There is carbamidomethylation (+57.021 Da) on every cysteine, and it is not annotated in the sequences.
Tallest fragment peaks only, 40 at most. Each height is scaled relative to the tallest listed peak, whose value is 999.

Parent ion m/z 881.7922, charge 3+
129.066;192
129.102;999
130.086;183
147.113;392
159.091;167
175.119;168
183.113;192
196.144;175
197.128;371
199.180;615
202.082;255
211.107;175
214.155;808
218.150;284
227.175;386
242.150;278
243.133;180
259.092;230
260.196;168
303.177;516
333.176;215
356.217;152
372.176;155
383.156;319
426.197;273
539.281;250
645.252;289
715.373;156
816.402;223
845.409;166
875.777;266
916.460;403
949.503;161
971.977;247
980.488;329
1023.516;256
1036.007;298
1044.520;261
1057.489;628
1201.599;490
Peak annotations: [(175.119, "y1"), (199.180, "a2"), (227.175, "b2"), (303.177, "y2"), (356.217, "b3"), (372.176, "internal LEE"), (845.409, "y8"), (1023.516, "y19++"), (1057.489, "y10")]
Candidate: LLEELGTGLIQQYKPDSTAAPDQR
Confidence: 90%
Explained intensity: 25%; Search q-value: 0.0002; Neutral mass: 2642.355 Da

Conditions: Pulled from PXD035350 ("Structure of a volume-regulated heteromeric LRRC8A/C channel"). The study's record names Homo sapiens and Mus musculus. Affinity-purified complexes digested with iST kit, heavy peptides spiked in; nanoUPLC C18 column, 60 min gradient, Orbitrap Exploris 480 in PRM mode and DDA. Protease used: trypsin. Spectrometer: Orbitrap Exploris 480.